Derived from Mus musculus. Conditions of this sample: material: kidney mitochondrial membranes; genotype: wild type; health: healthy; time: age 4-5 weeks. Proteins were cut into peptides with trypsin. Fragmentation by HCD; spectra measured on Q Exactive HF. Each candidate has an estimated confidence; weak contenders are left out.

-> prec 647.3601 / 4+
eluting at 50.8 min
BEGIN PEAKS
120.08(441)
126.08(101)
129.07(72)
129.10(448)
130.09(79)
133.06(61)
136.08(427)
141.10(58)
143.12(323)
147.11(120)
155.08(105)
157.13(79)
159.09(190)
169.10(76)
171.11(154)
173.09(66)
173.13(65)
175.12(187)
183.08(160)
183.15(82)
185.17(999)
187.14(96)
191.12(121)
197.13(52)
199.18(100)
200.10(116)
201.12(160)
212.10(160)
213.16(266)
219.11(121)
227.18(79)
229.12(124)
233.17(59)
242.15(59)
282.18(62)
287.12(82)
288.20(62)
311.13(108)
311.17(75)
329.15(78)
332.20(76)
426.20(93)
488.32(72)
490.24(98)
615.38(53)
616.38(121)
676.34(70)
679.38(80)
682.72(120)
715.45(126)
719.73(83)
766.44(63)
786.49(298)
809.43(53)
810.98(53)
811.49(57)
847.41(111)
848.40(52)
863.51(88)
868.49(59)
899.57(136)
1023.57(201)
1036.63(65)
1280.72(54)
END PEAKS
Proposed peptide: LVEAQPNVDKLVEDHLAVQSLIR, very high
Mods: none
Formula: C114H192N32O36
Calculated monoisotopic mass: 2585.4177 Da
Error: -2.5 ppm
Matched intensity: 36%
Bonds covered: 12 of 22
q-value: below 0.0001
Protein: 2-oxoglutarate dehydrogenase complex component E1 (Ogdh, Q60597)
Organism: Mus musculus
Stretches of unproven order: L1-V2, E3-Q5, P6-V8, K10-D14, S20-L21
Annotated peaks:
BEGIN PEAKS
120.08(441) "?"
126.08(101) "?"
129.07(72) "?"
129.10(448) "?"
130.09(79) "?"
133.06(61) "?"
136.08(427) "?"
141.10(58) "?"
143.12(323) "?"
147.11(120) "?"
155.08(105) "?"
157.13(79) "?"
159.09(190) "?"
169.10(76) "?"
171.11(154) "?"
173.09(66) "?"
173.13(65) "?"
175.12(187) "y1"
183.08(160) "?"
183.15(82) "?"
185.17(999) "a2"
187.14(96) "?"
191.12(121) "?"
197.13(52) "?"
199.18(100) "?"
200.10(116) "?"
201.12(160) "?"
212.10(160) "?"
213.16(266) "b2"
219.11(121) "?"
227.18(79) "?"
229.12(124) "?"
233.17(59) "?"
242.15(59) "?"
282.18(62) "?"
287.12(82) "?"
288.20(62) "y2"
311.13(108) "EAQ-H2O internal"
311.17(75) "PNV internal"
329.15(78) "EAQ internal"
332.20(76) "?"
426.20(93) "EAQP internal"
488.32(72) "y4"
490.24(98) "?"
615.38(53) "?"
616.38(121) "y5"
676.34(70) "?"
679.38(80) "?"
682.72(120) "y18³⁺"
715.45(126) "y6"
719.73(83) "?"
766.44(63) "?"
786.49(298) "y7"
809.43(53) "?"
810.98(53) "y14²⁺"
811.49(57) "?"
847.41(111) "?"
848.40(52) "?"
863.51(88) "?"
868.49(59) "y15²⁺"
899.57(136) "y8"
1023.57(201) "y18²⁺"
1036.63(65) "y9"
1280.72(54) "?"
END PEAKS